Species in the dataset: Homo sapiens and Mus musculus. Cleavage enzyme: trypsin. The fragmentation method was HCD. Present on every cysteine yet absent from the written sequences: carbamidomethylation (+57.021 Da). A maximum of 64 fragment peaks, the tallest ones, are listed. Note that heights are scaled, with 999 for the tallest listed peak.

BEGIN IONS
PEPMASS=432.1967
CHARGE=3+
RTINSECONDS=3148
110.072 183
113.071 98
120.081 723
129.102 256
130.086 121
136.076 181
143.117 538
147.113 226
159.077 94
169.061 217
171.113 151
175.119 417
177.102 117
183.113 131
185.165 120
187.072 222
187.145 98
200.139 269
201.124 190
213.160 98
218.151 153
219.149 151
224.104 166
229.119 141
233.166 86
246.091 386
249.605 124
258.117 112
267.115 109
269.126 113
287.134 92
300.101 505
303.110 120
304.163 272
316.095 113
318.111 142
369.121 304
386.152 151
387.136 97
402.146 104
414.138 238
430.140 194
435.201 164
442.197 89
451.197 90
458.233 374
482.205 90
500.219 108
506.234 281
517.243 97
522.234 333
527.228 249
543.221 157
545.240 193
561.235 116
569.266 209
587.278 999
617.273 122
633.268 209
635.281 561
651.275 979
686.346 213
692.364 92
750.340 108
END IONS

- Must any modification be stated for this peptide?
  Yes, the following: oxidation on M9.

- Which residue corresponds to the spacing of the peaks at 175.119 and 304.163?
  Measured gap 129.044 versus residue mass 129.043: a match to glutamate (E).

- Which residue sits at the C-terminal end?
  That is arginine (R).

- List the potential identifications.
  EGMNIVEAM[Oxidation]ER
Probability: 95%
Also possible: none

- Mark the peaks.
  175.119: y1
304.163: y2
451.197: y3
522.234: y4
651.275: y5
750.340: y6
187.072: b2
318.111: b3
545.240: b5
287.134: y2-NH3
458.233: y4-CH4SO
587.278: y5-CH4SO
633.268: y5-H2O
686.346: y6-CH4SO
169.061: b2-H2O
300.101: b3-H2O
414.138: b4-H2O
527.228: b5-H2O
159.077: a2
517.243: a5
303.110: internal-GMN

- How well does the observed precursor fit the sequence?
  Against the calculated m/z of 432.1971, the error is -0.8 ppm.

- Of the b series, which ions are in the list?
  b2, b3 and b5.

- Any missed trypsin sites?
  Zero missed sites.